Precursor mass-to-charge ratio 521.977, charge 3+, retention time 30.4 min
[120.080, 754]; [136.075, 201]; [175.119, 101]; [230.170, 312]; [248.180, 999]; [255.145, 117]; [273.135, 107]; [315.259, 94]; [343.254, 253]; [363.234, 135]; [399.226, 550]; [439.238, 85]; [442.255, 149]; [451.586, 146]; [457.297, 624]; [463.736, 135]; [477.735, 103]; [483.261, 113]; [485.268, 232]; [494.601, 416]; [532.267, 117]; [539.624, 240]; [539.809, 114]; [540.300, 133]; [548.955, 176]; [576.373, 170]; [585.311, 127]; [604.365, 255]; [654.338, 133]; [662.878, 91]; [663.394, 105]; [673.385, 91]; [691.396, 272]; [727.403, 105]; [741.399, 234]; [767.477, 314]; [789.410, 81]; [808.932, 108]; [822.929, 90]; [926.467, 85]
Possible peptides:
1. [TMT6plex]-RPQADPALLTPR (confidence 0.90)
Chemical formula: C66[13C]4H119N20[15N]O19
Theoretical neutral mass: 1562.9096 Da
Backbone bonds with an ion: 3 of 11
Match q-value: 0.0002
Species: Homo sapiens
Observed mass: 1562.909 Da
Fragment assignments: y1 (175.119); intact tag (230.170); y2-NH3 (255.145); b5²⁺ (399.226); b6-NH3²⁺ (439.238); b8²⁺ (539.809); y7 (767.477)

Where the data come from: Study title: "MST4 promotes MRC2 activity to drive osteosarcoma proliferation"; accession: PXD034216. Sample species: Homo sapiens. Experimental condition: strain: SaOS-2; material: osteosarcoma cells; tmt mix: MST4 overexpression and empty vector control, three replicates each. enzyme=trypsin. The fragmentation method was HCD, and the measurements were made on Orbitrap Fusion.